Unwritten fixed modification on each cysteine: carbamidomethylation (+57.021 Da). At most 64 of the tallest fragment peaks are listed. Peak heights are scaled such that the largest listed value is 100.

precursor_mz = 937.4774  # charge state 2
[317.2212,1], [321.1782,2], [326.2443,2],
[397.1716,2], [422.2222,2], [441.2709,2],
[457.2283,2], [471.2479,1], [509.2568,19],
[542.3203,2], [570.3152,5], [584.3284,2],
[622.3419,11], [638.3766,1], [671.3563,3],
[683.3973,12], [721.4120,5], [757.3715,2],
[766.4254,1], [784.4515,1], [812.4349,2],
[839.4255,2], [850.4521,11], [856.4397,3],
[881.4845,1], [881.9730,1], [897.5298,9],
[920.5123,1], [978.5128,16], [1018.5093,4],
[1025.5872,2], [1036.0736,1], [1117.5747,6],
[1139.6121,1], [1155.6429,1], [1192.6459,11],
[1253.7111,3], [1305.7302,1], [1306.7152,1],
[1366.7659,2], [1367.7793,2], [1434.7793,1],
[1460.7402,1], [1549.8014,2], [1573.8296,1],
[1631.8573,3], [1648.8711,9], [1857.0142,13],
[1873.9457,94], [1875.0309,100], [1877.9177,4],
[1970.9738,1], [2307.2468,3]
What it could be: {"NDALEK[+86.0368]VEDDTLQGLK": 0.40}
Neutral mass: 1872.940 Da
Peak assignments: 317.2212 = y3 +GLK, 1018.5093 = y9, 1117.5747 = y10 +V, 1460.7402 = y12 +EK[+86.0368], 1573.8296 = y13 +L, 757.3715 = b6, 856.4397 = b7 +V, 397.1716 = b4-NH3, 839.4255 = b7-NH3, 1873.9457 = p

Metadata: In terms of species, the sample is from Mus musculus. Sample details: material: kidney. Enzyme: trypsin. Tandem mass spectra were obtained on timsTOF Pro. Multiply charged fragments may be listed at their singly charged m/z, since the data were charge-deconvoluted.